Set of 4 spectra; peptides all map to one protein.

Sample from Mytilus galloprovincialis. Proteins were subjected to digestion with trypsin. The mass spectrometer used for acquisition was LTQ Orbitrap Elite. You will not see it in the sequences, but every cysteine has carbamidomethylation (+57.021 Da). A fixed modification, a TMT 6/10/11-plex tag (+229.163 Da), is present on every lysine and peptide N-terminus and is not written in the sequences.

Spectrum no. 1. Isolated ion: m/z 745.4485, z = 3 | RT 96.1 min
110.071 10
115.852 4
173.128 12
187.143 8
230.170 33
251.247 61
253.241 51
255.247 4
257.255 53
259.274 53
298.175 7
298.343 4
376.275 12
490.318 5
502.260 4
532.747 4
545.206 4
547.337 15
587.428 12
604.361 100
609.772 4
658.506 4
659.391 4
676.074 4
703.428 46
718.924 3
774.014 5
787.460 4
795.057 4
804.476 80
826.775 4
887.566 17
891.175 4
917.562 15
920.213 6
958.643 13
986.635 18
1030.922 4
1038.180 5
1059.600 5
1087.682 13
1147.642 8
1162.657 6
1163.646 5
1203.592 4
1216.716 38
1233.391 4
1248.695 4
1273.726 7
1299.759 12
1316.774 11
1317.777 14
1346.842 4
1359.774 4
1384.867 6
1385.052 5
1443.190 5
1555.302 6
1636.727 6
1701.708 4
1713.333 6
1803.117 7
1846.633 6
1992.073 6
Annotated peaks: 376.275 y1 | 490.318 y2 | 547.337 y3 | 604.361 y4 | 703.428 y5 | 804.476 y6 | 917.562 y7 | 1147.642 y9 | 1248.695 y10 | 587.428 b1 | 887.566 b5 | 986.635 b6 | 1087.682 b7 | 1216.716 b8 | 1317.777 b9 | 659.391 b9²⁺ | 1299.759 b9-H2O | 658.506 a2 | 958.643 a6 | 230.170 intact tag
Candidate sequences:
#1 KVSGGVTETITVGGNK (confident, 99%)

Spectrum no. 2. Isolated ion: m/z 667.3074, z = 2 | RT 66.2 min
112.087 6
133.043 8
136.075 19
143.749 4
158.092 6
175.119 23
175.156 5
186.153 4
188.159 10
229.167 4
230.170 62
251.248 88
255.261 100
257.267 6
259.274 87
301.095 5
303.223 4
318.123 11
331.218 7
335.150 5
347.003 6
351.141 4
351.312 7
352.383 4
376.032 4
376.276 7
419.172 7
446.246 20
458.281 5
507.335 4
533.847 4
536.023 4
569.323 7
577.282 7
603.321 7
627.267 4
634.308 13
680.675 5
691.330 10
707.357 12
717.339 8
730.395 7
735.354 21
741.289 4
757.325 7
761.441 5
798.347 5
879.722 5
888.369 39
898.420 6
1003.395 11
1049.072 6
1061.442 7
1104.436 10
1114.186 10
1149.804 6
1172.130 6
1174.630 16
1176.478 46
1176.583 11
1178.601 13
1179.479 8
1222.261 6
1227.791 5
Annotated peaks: 175.119 y1 | 335.150 y2 | 757.325 y6 | 888.369 y7 | 1003.395 y8 | 331.218 b1 | 446.246 b2 | 577.282 b3 | 634.308 b4 | 735.354 b5 | 898.420 b6 | 158.092 y1-NH3 | 318.123 y2-NH3 | 419.172 y3-NH3 | 717.339 b5-H2O | 303.223 a1 | 707.357 a5 | 112.087 imm(R-NH3) | 133.043 imm(C(cam)) | 136.075 imm(Y) | 230.170 intact tag
Candidate sequences:
#1 TDMGTYTCR (confident, 99%)

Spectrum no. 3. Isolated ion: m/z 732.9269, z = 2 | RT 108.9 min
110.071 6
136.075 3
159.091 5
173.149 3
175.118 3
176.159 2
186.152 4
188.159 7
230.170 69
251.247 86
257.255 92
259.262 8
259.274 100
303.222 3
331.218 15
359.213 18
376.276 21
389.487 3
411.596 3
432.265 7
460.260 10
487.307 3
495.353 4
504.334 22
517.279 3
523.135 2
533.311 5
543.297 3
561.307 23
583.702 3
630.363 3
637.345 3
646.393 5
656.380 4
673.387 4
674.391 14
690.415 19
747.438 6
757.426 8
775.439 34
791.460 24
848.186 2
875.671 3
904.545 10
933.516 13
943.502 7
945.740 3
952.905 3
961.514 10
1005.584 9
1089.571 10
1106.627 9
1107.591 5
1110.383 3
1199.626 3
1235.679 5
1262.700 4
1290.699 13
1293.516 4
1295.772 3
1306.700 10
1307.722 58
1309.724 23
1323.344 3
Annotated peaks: 376.276 y1 | 504.334 y2 | 690.415 y3 | 791.460 y4 | 904.545 y5 | 1005.584 y6 | 359.213 b1 | 460.260 b2 | 561.307 b3 | 674.391 b4 | 775.439 b5 | 961.514 b6 | 1089.571 b7 | 487.307 y2-NH3 | 673.387 y3-NH3 | 543.297 b3-H2O | 656.380 b4-H2O | 757.426 b5-H2O | 943.502 b6-H2O | 331.218 a1 | 432.265 a2 | 533.311 a3 | 646.393 a4 | 159.091 imm(W) | 230.170 intact tag
Candidate sequences:
#1 ETTITWQK (confident, 99%)

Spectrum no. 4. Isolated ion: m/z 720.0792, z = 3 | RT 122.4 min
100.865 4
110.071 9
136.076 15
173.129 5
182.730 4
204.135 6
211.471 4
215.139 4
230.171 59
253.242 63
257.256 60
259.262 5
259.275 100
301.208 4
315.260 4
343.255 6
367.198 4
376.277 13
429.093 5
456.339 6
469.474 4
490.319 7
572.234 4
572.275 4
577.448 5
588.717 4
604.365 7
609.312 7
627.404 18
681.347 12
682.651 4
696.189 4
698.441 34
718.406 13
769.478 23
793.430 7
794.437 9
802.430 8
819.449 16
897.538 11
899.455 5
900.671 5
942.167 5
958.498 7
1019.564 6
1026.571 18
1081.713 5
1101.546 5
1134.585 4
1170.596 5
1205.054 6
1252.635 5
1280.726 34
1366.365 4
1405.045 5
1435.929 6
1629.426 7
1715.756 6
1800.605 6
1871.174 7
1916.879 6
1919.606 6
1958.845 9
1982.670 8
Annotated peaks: 376.277 y1 | 490.319 y2 | 604.365 y3 | 718.406 y4 | 819.449 y5 | 1019.564 y7 | 343.255 b1 | 456.339 b2 | 627.404 b4 | 698.441 b5 | 769.478 b6 | 897.538 b7 | 1026.571 b8 | 802.430 y5-NH3 | 315.260 a1 | 230.171 intact tag
Candidate sequences:
#1 IINGAAQEITVTNNNK (confident, 99%)

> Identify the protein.
Hemicentin (MGAL_10B039176, A0A8B6HCL2).